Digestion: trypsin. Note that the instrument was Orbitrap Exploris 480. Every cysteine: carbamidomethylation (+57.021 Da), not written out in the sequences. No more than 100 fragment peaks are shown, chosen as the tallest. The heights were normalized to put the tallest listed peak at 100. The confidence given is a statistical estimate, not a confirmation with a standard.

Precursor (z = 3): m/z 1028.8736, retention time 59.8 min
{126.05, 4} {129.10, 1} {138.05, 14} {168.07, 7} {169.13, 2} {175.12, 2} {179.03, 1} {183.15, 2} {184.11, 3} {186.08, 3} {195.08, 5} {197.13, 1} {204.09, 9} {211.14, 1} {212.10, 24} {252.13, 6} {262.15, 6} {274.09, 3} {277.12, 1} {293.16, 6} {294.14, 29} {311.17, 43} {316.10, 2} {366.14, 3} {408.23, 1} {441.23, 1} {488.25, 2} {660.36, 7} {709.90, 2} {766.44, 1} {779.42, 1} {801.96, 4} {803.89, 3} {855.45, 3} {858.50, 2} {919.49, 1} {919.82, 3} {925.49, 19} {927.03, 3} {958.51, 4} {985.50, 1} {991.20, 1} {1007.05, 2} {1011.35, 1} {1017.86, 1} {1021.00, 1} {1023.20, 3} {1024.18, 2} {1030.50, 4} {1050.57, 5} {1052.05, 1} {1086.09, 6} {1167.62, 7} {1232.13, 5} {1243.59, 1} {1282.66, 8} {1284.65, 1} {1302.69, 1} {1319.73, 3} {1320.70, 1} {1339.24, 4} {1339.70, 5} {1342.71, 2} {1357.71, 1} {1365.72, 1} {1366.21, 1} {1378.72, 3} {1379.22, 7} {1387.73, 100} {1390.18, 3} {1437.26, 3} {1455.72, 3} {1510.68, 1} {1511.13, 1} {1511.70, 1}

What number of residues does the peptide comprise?
Peptide length = 28 residues.

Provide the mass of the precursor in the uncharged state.
Mass (neutral) 3083.599 Da, computed as (m/z − 1.00728) × 3.

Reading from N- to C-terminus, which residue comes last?
Residue: arginine (R).

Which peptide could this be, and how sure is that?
{"NPVPITEYASCHLALVPAHAVVTRPESR": 0.99}

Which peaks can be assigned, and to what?
169.13 = PV-CO internal; 175.12 = y1; 183.15 = PI-CO internal; 184.11 = a2; 195.08 = b2-NH3; 197.13 = PV internal; 211.14 = PI internal; 212.10 = b2; 262.15 = y2; 293.16 = b3-H2O; 294.14 = b3-NH3; 311.17 = b3; 408.23 = b4; 441.23 = PITE internal; 488.25 = y4; 660.36 = y12²⁺; 709.90 = y13²⁺; 766.44 = y14²⁺; 801.96 = y15²⁺; 858.50 = y16²⁺; 925.49 = y25³⁺; 927.03 = y17²⁺; 958.51 = y26³⁺; 985.50 = b9; 1007.05 = y18²⁺; 1023.20 = precursor-NH3³⁺; 1050.57 = y19²⁺; 1086.09 = y20²⁺; 1167.62 = y21²⁺; 1232.13 = y22²⁺; 1282.66 = y23²⁺; 1302.69 = y12-NH3; 1319.73 = y12; 1378.72 = y25-H2O²⁺; 1379.22 = y25-NH3²⁺; 1387.73 = y25²⁺; 1437.26 = y26²⁺